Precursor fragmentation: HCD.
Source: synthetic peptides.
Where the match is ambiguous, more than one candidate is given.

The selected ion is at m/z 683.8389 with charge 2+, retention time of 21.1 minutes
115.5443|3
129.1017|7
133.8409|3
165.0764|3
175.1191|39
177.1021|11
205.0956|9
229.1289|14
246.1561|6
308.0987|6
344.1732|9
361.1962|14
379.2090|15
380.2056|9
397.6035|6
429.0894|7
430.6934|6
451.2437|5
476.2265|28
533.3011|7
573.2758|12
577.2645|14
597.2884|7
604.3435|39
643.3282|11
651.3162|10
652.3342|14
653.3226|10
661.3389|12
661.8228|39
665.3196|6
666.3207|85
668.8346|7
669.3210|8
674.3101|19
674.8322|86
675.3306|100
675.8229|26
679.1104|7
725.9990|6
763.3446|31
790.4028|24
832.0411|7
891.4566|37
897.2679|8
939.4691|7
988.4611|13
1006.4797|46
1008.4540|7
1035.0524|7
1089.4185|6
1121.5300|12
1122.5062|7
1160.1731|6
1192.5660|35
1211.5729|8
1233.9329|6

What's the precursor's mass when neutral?
Using (m/z − 1.00728) × 2, the mass is 1365.663 Da.

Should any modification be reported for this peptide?
No modifications to list.

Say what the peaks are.
175.12: y1, 177.10: a2, 205.10: b2, 229.13: y2-NH3, 246.16: y2, 344.17: b3-NH3, 361.20: b3, 476.23: b4, 533.30: y5, 573.28: y11-NH3^2, 577.26: b5, 604.34: y6, 674.83: precursor-H2O^2, 675.33: precursor-NH3^2, 763.34: b7, 790.40: y8, 891.46: y9, 988.46: y10-H2O, 1006.48: y10, 1008.45: b10, 1121.53: b11, 1192.57: b12

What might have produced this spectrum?
  GFRDTGEASSIAR [firm]

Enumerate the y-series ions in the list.
y1, y2, y5, y6, y8, y9 and y10.

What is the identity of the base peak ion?
m/z 675.3306 corresponds to precursor-NH3^2, i.e. the whole peptide after loss of ammonia.

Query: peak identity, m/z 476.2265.
The ion b4 accounts for m/z 476.2265: the first 4 residues (GFRD), charge 1+.